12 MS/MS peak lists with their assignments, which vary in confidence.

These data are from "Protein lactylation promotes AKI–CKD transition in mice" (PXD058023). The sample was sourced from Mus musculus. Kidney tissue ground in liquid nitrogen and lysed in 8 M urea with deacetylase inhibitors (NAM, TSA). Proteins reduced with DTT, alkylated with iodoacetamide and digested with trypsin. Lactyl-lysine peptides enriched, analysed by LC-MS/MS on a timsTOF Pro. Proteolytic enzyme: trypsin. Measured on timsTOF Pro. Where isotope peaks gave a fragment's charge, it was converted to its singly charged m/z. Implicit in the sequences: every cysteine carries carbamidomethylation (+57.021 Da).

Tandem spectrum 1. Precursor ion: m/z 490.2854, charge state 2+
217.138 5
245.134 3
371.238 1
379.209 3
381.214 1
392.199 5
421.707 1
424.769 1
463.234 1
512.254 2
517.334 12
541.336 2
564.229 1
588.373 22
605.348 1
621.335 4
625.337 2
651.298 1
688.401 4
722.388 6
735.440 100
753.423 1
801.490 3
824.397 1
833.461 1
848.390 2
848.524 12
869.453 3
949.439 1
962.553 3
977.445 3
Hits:
1) MIFAGIK[Lactyl]K (fair)
Neutral mass: 978.556 Da
Matched peaks: 517.334 (y4), 588.373 (y5), 735.440 (y6), 848.524 (y7), 424.769 (y7(2+)), 245.134 (b2), 392.199 (b3), 463.234 (b4), 833.461 (b7), 217.138 (a2)

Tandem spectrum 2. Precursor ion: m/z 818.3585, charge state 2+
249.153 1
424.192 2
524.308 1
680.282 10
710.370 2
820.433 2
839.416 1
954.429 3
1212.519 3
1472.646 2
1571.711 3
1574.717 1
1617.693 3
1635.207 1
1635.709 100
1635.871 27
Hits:
1) YLM[Oxidation]EEDEDAYK[hydroxyisobutyryl]K (speculative)
Neutral mass: 1634.702 Da
Matched peaks: 524.308 (y3), 710.370 (y5), 839.416 (y6), 954.429 (y7), 1212.519 (y9), 680.282 (y10(2+)), 1472.646 (y11), 424.192 (b3), 1635.709 (precursor)

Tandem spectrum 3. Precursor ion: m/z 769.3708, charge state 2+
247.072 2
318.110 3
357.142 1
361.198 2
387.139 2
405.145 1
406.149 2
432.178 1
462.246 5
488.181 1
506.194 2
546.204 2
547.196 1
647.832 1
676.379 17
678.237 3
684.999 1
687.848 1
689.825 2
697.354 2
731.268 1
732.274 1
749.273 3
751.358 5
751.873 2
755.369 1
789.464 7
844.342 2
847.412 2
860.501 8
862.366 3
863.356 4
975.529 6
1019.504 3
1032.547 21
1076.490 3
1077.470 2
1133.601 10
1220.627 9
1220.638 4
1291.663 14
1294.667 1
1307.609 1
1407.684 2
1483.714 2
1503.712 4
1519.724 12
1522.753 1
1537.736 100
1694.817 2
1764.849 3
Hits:
1) MDASTGDAIK[hydroxyisobutyryl]TWR (good)
Modified residues: hydroxyisobutyrylation on K10
Molecular formula: C65H104N18O23S
Theoretical neutral mass: 1536.7242 Da
Precursor error: +1.8 ppm
Share of listed intensity explained: 77%
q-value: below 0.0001
Neutral mass: 1536.727 Da
Residues whose order the peaks leave open: M1-D2, W12-R13
Matched peaks: 361.198 (y2), 462.246 (y3), 676.379 (y4), 789.464 (y5), 860.501 (y6), 975.529 (y7), 1032.547 (y8), 1133.601 (y9), 1220.627 (y10), 1291.663 (y11), 247.072 (b2), 318.110 (b3), 405.145 (b4), 506.194 (b5), 678.237 (b7), 749.273 (b8), 862.366 (b9), 1076.490 (b10), 387.139 (b4-H2O), 488.181 (b5-H2O), 731.268 (b8-H2O), 844.342 (b9-H2O), 1537.736 (precursor)

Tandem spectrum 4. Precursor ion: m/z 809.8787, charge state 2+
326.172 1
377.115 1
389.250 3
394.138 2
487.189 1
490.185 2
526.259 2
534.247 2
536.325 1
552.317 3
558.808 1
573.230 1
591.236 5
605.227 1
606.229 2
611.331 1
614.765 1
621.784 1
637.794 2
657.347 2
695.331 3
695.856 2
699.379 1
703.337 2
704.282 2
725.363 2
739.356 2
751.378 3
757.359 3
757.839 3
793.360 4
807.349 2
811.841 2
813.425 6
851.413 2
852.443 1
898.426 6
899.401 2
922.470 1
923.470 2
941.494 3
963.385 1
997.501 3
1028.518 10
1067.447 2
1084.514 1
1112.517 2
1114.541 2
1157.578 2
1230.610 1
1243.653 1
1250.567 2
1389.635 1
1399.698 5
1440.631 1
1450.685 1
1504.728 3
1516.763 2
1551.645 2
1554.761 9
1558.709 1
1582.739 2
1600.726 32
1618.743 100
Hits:
1) DNM[Oxidation]K[hydroxyisobutyryl]SQNFYTLR (tentative)
Neutral mass: 1617.743 Da
Matched peaks: 389.250 (y3), 552.317 (y4), 699.379 (y5), 813.425 (y6), 941.494 (y7), 1028.518 (y8), 377.115 (b3), 591.236 (b4), 1067.447 (b8), 923.470 (y7-H2O), 573.230 (b4-H2O)

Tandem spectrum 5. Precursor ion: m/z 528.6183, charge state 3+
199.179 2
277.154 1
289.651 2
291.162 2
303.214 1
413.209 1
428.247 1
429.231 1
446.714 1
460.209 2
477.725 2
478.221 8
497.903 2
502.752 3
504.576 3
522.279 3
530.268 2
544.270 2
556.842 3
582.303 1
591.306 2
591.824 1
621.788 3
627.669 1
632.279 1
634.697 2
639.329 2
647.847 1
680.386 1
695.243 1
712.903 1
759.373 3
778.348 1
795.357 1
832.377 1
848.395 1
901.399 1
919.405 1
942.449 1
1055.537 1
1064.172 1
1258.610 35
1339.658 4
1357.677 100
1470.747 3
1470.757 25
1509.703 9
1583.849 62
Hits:
1) ILVGNK[hydroxyisobutyryl]NDDPERK (good)
Modified residues: hydroxyisobutyrylation on K6
Molecular formula: C67H114N20O24
Theoretical neutral mass: 1582.8315 Da
Precursor error: +1.0 ppm
Share of listed intensity explained: 75%
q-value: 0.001
Neutral mass: 1582.833 Da
Residues whose order the peaks leave open: G4-N5, K6-N7, P10-E11, R12-K13
Matched peaks: 303.214 (y2), 759.373 (y6), 544.270 (y8(2+)), 1258.610 (y10), 1357.677 (y11), 1470.757 (y12), 1055.537 (b9), 1339.658 (y11-H2O), 199.179 (a2), 1583.849 (precursor)

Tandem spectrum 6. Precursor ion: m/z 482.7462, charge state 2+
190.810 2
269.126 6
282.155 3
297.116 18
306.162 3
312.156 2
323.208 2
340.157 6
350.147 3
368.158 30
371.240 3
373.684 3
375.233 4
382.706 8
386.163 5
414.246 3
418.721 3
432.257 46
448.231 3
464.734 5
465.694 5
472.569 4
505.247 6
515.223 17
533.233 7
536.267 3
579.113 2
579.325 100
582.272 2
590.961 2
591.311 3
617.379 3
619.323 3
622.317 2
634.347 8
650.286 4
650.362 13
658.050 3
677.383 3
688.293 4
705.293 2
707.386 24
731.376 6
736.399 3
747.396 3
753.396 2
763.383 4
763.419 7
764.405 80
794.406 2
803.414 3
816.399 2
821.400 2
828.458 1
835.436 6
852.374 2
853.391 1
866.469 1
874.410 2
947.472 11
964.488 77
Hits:
1) EAGGAFGK[Lactyl]R (fair)
Neutral mass: 963.478 Da
Matched peaks: 375.233 (y2), 432.257 (y3), 579.325 (y4), 650.362 (y5), 707.386 (y6), 764.405 (y7), 382.706 (y7(2+)), 835.436 (y8), 386.163 (b5), 533.233 (b6), 414.246 (y3-H2O), 297.116 (b4-H2O), 368.158 (b5-H2O), 515.223 (b6-H2O), 964.488 (precursor)

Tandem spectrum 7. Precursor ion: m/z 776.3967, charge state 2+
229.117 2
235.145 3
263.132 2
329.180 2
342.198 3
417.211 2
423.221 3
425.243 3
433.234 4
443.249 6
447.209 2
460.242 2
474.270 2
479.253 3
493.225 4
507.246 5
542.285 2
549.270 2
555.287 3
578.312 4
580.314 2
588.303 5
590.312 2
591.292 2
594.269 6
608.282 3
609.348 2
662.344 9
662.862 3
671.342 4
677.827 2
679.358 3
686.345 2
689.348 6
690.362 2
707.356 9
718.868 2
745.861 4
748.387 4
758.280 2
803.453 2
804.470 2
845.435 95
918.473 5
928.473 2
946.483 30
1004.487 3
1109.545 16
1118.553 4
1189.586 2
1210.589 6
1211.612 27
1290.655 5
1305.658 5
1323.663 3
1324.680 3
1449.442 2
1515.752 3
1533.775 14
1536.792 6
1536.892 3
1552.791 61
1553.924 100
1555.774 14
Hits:
1) VEITYTPK[Lactyl]DGTQK (fair)
Neutral mass: 1550.779 Da
Matched peaks: 433.234 (y4), 748.387 (y6), 845.435 (y7), 423.221 (y7(2+)), 946.483 (y8), 1109.545 (y9), 555.287 (y9(2+)), 1210.589 (y10), 1323.663 (y11), 662.344 (y11(2+)), 229.117 (b2), 342.198 (b3), 443.249 (b4), 707.356 (b6), 928.473 (y8-H2O), 1305.658 (y11-H2O), 425.243 (b4-H2O), 588.303 (b5-H2O), 689.348 (b6-H2O), 507.246 (int EITY)

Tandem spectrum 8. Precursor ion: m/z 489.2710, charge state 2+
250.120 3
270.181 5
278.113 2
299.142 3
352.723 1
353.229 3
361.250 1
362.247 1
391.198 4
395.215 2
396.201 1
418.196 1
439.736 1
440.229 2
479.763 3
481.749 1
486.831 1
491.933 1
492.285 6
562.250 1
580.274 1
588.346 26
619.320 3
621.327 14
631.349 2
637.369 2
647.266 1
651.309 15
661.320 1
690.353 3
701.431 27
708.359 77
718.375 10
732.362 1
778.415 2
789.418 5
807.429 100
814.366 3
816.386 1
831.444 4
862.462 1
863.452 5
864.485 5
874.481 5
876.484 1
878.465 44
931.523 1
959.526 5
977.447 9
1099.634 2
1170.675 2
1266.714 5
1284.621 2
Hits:
1) VAVSEMK[hydroxyisobutyryl]K (fair)
2) VAVSEMKK[hydroxyisobutyryl] (speculative)
Too few site-determining ions to place the modification firmly.
Neutral mass: 976.527 Da
Matched peaks (top candidate): 492.285 (y3), 621.327 (y4), 708.359 (y5), 807.429 (y6), 878.465 (y7), 439.736 (y7(2+)), 270.181 (b3), 690.353 (y5-H2O), 789.418 (y6-H2O), 395.215 (y6-H2O(2+))

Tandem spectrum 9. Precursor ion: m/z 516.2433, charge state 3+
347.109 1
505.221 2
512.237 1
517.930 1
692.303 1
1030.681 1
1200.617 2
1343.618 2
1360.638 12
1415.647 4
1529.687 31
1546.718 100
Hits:
1) WCNEHLK[hydroxyisobutyryl]CVSK (speculative)
Neutral mass: 1545.708 Da
Matched peaks: 1200.617 (y9), 1360.638 (y10), 1343.618 (y10-NH3), 692.303 (b10-NH3(2+)), 1546.718 (precursor)

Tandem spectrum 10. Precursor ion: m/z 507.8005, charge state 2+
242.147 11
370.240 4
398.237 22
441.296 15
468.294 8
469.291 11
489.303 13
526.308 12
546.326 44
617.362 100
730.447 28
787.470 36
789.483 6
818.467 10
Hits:
1) GGLGLAGAK[Lactyl]AK (fair)
2) GGLGLAGAKAK[Lactyl] (speculative)
Too few site-determining ions to place the modification firmly.
Neutral mass: 1013.586 Da
Matched peaks (top candidate): 489.303 (y4), 546.326 (y5), 617.362 (y6), 730.447 (y7), 787.470 (y8), 398.237 (b5)

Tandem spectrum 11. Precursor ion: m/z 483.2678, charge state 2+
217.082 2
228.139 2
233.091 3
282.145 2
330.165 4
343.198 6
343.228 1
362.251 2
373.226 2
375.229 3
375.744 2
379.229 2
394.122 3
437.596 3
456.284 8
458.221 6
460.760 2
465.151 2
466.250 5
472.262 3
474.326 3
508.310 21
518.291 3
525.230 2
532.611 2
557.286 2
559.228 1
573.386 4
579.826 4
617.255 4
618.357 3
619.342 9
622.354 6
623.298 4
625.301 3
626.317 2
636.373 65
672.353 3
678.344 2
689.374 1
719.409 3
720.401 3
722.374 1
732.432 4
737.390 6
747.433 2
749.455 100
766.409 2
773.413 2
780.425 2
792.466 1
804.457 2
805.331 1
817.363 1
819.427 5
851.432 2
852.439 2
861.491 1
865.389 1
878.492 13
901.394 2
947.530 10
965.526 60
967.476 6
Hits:
1) SELQK[hydroxyisobutyryl]FK (good)
Modified residues: hydroxyisobutyrylation on K5
Molecular formula: C44H72N10O14
Theoretical neutral mass: 964.5229 Da
Precursor error: -2.0 ppm
Share of listed intensity explained: 69%
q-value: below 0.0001
Neutral mass: 964.521 Da
Residues whose order the peaks leave open: none
Matched peaks: 508.310 (y3), 636.373 (y4), 749.455 (y5), 375.229 (y5(2+)), 878.492 (y6), 217.082 (b2), 330.165 (b3), 458.221 (b4), 672.353 (b5), 819.427 (b6), 618.357 (y4-H2O), 619.342 (y4-NH3), 732.432 (y5-NH3), 965.526 (precursor), 343.198 (int QK[hydroxyisobutyryl])

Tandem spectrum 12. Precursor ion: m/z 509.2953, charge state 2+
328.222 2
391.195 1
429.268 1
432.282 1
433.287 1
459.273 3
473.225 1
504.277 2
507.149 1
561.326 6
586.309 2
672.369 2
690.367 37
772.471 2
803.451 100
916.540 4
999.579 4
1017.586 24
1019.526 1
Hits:
1) TLLEEK[hydroxyisobutyryl]AK (fair)
2) TLLEEKAK[hydroxyisobutyryl] (speculative)
Too few site-determining ions to place the modification firmly.
Neutral mass: 1016.576 Da
Matched peaks (top candidate): 432.282 (y3), 561.326 (y4), 690.367 (y5), 803.451 (y6), 916.540 (y7), 328.222 (b3), 586.309 (b5), 1017.586 (precursor), 473.225 (int EEK[hydroxyisobutyryl])